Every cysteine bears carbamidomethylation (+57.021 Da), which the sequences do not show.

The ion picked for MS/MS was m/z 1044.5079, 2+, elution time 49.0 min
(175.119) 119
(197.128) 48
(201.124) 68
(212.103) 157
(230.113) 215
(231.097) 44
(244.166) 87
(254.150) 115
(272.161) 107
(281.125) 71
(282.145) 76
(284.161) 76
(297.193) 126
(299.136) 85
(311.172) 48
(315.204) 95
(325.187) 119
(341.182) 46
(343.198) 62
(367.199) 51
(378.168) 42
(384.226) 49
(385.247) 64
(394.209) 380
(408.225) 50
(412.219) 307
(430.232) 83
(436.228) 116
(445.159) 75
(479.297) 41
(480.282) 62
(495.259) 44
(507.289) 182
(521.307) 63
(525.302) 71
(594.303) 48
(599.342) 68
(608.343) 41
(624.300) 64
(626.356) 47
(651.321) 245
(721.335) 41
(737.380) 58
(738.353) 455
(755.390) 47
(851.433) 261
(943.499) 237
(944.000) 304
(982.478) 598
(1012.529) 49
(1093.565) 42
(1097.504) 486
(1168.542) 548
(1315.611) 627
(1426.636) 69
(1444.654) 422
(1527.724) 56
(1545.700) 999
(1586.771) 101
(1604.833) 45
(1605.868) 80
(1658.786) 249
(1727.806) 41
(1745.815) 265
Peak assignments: 175.119: y1 +R; 436.228: y4 +GGF; 594.303: y6 +SA; 651.321: y7 +G; 738.353: y8 +S; 851.433: y9 +L; 982.478: y10 +M; 1097.504: y11 +D; 1168.542: y12 +A; 1315.611: y13 +F; 1444.654: y14 +E; 1545.700: y15 +T; 1658.786: y16 +I; 1745.815: y17 +S; 230.113: b3 +AGT; 343.198: b4 +L; 430.232: b5 +S; 1426.636: y14-H2O; 1727.806: y17-H2O; 212.103: b3-H2O; 325.187: b4-H2O; 412.219: b5-H2O; 525.302: b6-H2O; 626.356: b7-H2O; 755.390: b8-H2O; 315.204: a4; 201.124: internal-LS; 231.097: internal-TE; 254.150: internal-GTL-H2O; 272.161: internal-GTL; 378.168: internal-TEF
Leading candidate: AGTLSITEFADMLSGSAGGFR
Estimated confidence: near certain, 99%
Chemical formula: C90H142N24O31S
Bond coverage: 15 of 20
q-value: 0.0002
Order not fixed by the main ion series: A1-T3, S16-A17, G18-F20

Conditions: The sample was sourced from Sus scrofa domesticus. Decellularized porcine heart extracellular matrix (HEM) hydrogel, used as a scaffold for engineered human cardiac tissues, was profiled by bottom-up proteomics. The design tests reproducibility across production batches from one donor (A#1–A#3) and across different donor hearts (A, B, C). Conditions of this sample: material: decellularized heart extracellular matrix hydrogel. Protein cleavage by trypsin. Precursors were fragmented using HCD; instrument: Q Exactive HF.